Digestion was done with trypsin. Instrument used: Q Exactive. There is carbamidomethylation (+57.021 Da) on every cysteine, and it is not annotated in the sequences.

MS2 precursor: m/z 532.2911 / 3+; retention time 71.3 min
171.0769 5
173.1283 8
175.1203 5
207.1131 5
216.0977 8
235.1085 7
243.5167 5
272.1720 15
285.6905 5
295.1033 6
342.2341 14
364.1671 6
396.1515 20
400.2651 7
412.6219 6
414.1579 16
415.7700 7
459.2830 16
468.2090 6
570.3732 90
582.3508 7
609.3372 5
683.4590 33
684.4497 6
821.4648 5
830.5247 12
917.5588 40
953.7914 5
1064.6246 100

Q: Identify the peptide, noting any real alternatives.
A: ESNTVFSFLGLKPR
How sure: very strong, 99%

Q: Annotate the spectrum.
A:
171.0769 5 ?
173.1283 8 ?
175.1203 5 y1
207.1131 5 FS-CO internal
216.0977 8 NT internal
235.1085 7 FS internal
243.5167 5 ?
272.1720 15 y2
285.6905 5 y5++
295.1033 6 ?
342.2341 14 y6++
364.1671 6 ?
396.1515 20 ?
400.2651 7 y3
412.6219 6 ?
414.1579 16 b4-H2O
415.7700 7 y7++
459.2830 16 y8++
468.2090 6 ?
570.3732 90 y5
582.3508 7 y10++
609.3372 5 ?
683.4590 33 y6
684.4497 6 ?
821.4648 5 ?
830.5247 12 y7
917.5588 40 y8
953.7914 5 ?
1064.6246 100 y9

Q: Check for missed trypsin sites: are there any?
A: No missed sites.